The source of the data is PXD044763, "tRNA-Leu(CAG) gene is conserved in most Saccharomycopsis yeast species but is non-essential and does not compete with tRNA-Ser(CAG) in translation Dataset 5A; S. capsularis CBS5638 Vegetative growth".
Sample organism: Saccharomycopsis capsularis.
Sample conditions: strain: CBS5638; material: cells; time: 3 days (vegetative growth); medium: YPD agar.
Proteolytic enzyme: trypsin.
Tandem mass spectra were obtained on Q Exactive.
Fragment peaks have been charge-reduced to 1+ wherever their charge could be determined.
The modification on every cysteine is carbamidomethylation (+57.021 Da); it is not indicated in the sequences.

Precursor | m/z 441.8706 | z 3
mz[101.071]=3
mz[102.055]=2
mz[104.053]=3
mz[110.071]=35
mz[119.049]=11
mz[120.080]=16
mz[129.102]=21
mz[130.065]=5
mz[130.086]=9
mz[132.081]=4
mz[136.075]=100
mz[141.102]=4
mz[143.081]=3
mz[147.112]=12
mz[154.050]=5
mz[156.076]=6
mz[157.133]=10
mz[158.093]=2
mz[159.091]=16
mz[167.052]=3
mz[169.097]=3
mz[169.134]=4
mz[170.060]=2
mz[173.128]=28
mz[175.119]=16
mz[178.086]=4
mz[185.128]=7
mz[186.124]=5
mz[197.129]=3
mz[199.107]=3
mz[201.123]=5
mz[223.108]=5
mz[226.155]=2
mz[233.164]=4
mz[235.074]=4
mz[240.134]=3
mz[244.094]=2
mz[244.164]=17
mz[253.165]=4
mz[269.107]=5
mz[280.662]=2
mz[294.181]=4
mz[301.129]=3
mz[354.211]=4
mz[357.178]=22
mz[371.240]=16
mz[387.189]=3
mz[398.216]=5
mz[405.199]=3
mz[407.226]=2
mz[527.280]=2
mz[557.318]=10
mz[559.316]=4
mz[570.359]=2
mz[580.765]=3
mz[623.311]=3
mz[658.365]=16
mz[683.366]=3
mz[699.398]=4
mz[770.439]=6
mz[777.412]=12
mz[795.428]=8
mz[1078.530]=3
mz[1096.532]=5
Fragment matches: 175.119 y1 +R; 371.240 y3 +PV; 186.124 y3++; 557.318 y4 +W; 658.365 y5 +T; 795.428 y6 +H; 398.216 y6++; 580.765 y9++ +SM(+15.99)M; 158.093 y1-NH3; 354.211 y3-NH3; 777.412 y6-H2O; 1096.532 y9-CH4SO; 223.108 a2; 169.134 int PV-CO; 197.129 int PV; 235.074 int SM(+15.99); 269.107 int MH; 104.053 immonium M; 110.071 immonium H; 136.075 immonium Y; 159.091 immonium W
Match: YSM(+15.99)MHTWPVR 0.50; or YSMM(+15.99)HTWPVR 0.50
These differ only in where the modification sits.
Observed mass: 1322.590 Da